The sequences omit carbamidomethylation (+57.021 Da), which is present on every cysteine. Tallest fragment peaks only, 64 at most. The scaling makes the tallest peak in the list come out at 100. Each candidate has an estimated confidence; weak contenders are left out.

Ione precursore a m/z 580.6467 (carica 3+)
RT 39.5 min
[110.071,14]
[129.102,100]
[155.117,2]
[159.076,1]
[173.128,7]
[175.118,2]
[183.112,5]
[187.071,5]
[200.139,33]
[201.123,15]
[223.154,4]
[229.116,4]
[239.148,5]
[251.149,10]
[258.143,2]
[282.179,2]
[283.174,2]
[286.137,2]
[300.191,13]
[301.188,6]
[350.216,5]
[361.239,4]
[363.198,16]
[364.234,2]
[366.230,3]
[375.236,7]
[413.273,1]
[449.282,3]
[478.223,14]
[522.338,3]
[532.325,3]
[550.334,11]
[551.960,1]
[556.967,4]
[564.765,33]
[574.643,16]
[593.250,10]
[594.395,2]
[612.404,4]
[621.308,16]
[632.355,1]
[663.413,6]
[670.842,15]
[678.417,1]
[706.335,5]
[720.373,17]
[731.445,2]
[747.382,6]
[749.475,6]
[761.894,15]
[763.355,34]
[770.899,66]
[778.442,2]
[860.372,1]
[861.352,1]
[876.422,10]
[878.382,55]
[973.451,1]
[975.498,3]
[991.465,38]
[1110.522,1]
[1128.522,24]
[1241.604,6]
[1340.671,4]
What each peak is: 110.071 Imm-H, 173.128 internal TV-CO, 175.118 y1, 183.112 b2-NH3, 200.139 b2, 201.123 internal TV, 223.154 internal LH-CO, 229.116 internal ID, 251.149 internal LH, 282.179 internal TVV-H2O, 283.174 b3-H2O, 286.137 internal IDG, 300.191 internal TVV, 301.188 b3, 350.216 internal VLH, 363.198 y3, 364.234 internal LHI, 366.230 b7-H2O++, 375.236 b7++, 413.273 internal TVVL, 449.282 internal VVLH, 478.223 y4, 556.967 y15+++, 564.765 y10++, 574.643 precursor-H2O+++, 593.250 y5, 594.395 b6-H2O, 612.404 b6, 621.308 y11++, 670.842 y12++, 706.335 y6, 720.373 y13++, 761.894 y14-H2O++, 763.355 y7, 770.899 y14++, 860.372 y8-H2O, 861.352 y8-NH3, 878.382 y8, 973.451 y9-H2O, 991.465 y9, 1110.522 y10-H2O, 1128.522 y10, 1241.604 y11, 1340.671 y12
Matches:
  AKTVVLHIDGLDDTSR | 0.99
Formula: C74H126N22O26
Theoretical neutral mass: 1738.9214 Da
Mass error: -1.8 ppm
Matched intensity: 75%
Bonds covered: 14 of 15
Taxon: Homo sapiens
Measured neutral mass: 1738.918 Da
Residues the ladder does not order: T14-S15

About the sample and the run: The sample under study is from Homo sapiens. The peptides result from digestion with trypsin. Fragmentation: HCD.